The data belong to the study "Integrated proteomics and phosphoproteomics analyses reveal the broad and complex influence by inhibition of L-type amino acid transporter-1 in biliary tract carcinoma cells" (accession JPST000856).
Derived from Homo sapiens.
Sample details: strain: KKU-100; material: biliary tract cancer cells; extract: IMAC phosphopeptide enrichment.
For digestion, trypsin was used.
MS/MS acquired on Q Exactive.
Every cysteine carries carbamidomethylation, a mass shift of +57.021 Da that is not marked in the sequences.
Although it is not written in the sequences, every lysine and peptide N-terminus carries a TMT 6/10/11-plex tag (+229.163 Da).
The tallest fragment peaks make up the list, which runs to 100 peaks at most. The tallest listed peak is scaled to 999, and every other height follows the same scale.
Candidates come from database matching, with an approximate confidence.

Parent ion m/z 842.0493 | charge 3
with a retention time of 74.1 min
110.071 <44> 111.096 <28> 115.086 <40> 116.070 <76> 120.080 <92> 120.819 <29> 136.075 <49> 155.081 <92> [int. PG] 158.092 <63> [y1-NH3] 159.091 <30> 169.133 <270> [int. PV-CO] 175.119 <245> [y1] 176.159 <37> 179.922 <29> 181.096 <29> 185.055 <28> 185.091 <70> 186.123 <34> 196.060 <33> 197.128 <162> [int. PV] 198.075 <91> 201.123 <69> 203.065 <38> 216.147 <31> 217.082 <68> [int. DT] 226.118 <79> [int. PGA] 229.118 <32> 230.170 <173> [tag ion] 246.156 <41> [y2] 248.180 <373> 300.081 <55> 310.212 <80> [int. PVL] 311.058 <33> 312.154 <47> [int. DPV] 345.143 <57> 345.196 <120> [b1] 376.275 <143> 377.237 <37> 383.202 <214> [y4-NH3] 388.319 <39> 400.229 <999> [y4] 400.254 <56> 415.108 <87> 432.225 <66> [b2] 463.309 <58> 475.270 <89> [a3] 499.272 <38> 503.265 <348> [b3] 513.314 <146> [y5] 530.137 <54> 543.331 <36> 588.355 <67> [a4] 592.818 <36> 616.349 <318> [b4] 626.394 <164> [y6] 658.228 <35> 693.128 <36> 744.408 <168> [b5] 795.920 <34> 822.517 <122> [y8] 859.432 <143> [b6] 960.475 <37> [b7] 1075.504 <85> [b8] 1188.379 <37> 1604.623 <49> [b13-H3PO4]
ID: DSALQDTDDS(ph)DDDPVLIPGAR
Estimated confidence: very strong
Modifications: phosphorylation on S10; Theoretical neutral mass: 2523.1217 Da; Precursor error: +1.7 ppm; Taxon: Homo sapiens; Neutral mass: 2523.126 Da